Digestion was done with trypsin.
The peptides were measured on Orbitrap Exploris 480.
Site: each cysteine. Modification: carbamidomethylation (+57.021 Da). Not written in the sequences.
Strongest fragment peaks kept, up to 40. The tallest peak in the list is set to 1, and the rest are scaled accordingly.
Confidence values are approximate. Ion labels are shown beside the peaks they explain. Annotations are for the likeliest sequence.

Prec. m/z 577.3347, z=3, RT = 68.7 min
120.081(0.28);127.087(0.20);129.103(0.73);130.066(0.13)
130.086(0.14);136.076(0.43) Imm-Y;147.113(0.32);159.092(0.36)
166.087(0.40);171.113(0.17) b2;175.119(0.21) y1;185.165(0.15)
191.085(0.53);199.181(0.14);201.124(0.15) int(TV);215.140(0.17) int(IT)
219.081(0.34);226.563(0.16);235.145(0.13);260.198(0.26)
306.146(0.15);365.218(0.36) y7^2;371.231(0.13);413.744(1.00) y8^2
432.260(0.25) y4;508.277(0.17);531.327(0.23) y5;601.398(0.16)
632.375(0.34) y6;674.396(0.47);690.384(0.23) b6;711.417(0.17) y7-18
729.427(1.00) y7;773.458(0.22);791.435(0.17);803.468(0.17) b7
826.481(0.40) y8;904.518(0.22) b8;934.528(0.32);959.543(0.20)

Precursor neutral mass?
Result 1728.982 Da; calc: (m/z − 1.00728) × 3.

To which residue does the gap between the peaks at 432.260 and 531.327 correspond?
A gap of 99.067 fits valine (V), residue mass 99.068.

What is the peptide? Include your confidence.
LGYKIDITPPTVVTGR
Confidence: confident

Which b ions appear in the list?
b2, b6, b7 and b8.

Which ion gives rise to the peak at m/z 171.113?
The ion b2 gives the peak at m/z 171.113; it corresponds to the first 2 residues (LG), charge 1+.

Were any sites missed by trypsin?
The count is 1, after K4.